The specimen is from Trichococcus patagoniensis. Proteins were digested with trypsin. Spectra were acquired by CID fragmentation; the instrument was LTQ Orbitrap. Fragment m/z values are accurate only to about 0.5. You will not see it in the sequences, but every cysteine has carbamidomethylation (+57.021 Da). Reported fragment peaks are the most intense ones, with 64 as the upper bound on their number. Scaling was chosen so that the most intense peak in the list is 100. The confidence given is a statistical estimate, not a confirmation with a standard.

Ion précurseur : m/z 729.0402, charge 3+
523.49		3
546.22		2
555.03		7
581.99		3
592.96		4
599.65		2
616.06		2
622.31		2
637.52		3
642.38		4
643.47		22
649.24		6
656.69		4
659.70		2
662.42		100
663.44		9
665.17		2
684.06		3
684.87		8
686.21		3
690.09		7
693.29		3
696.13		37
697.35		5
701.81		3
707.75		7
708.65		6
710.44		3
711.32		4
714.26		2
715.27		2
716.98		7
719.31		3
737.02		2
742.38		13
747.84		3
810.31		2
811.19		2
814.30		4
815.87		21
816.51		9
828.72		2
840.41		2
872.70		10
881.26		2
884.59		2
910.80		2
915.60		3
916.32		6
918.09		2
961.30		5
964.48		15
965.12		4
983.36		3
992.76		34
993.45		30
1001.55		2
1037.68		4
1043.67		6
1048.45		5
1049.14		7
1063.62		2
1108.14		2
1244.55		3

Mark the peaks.
y10(2+): 592.96
y17(3+): 643.47
y18(3+): 662.42
y19(3+): 696.13
y13(2+): 742.38
y14(2+): 815.87
y15(2+): 872.70
y17(2+): 964.48
y18(2+): 992.76
b10: 1001.55
y9: 1037.68
y19(2+): 1043.67

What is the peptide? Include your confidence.
  VTGPSLM[Oxidation]GEIFNISAEKGYR [99%]